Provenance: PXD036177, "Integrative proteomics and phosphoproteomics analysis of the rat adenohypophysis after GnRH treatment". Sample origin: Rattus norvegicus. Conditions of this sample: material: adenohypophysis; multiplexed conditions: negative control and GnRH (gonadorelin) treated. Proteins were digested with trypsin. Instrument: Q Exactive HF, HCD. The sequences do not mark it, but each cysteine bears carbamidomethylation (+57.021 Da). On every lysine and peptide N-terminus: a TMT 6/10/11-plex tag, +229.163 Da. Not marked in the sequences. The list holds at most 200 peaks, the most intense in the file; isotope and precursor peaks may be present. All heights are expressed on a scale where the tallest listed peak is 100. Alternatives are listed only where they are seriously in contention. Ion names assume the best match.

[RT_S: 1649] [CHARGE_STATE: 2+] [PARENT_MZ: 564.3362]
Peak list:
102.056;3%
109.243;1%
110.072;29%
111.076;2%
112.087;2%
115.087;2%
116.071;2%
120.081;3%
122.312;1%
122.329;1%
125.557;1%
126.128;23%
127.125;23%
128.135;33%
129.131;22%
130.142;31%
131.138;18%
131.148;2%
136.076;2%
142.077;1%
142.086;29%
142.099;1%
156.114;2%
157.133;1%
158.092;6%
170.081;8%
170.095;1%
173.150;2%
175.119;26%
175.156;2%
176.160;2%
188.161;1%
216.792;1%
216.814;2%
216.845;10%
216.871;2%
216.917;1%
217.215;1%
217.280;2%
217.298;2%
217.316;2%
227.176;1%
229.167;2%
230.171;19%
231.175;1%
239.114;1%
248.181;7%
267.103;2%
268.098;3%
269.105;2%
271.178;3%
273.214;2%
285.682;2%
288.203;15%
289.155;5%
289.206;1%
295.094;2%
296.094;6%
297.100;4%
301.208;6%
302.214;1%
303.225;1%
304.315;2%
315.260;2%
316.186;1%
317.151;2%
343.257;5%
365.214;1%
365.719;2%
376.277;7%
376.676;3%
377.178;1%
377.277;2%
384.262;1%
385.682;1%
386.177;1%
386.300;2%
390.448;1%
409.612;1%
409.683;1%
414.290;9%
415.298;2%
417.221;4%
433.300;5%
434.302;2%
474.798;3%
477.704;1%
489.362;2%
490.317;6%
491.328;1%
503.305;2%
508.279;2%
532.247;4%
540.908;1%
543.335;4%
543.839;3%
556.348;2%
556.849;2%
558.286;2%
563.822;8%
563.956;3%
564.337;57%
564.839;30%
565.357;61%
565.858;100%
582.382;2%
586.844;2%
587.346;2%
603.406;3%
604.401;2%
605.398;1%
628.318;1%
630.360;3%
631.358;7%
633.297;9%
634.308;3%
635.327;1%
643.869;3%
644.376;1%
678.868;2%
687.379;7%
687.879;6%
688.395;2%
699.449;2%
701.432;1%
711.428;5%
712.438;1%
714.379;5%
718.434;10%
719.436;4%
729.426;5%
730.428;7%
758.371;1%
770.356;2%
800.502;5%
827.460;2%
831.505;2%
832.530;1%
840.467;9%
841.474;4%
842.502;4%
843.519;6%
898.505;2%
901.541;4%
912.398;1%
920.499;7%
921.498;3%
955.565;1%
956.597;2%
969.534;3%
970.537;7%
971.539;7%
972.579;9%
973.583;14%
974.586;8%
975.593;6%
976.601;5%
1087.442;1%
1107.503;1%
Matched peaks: y1 = 175.12, y2 = 288.20, y6 = 714.38, y7 = 827.46, b1 = 301.21, b2 = 414.29, b4 = 582.38, b5 = 711.43, b6 = 840.47, y1-NH3 = 158.09, y2-NH3 = 271.18, a1 = 273.21, a2 = 386.30, p++ = 564.34, imm. E = 102.06, imm. R-NH3 = 112.09, intact tag = 230.17, reporter ion = 126.13, reporter ion = 127.13, reporter ion = 128.14, reporter ion = 129.13, reporter ion = 130.14, reporter ion = 131.14, reporter ion = 131.15, intact tag M+1 = 231.18, y2 M+1 = 289.21, b1 M+1 = 302.21, b2 M+1 = 415.30, p++ M+1 = 564.84, b6 M+1 = 841.47
Leading candidate: ALPAEEIR
Match probability: 98%
Monoisotopic mass: 1126.6549 Da | Precursor error: +2.6 ppm | Bond coverage: 6 of 7 | From protein: ATPase WRNIP1 (Wrnip1, Q8CG07) | Observed mass: 1126.658 Da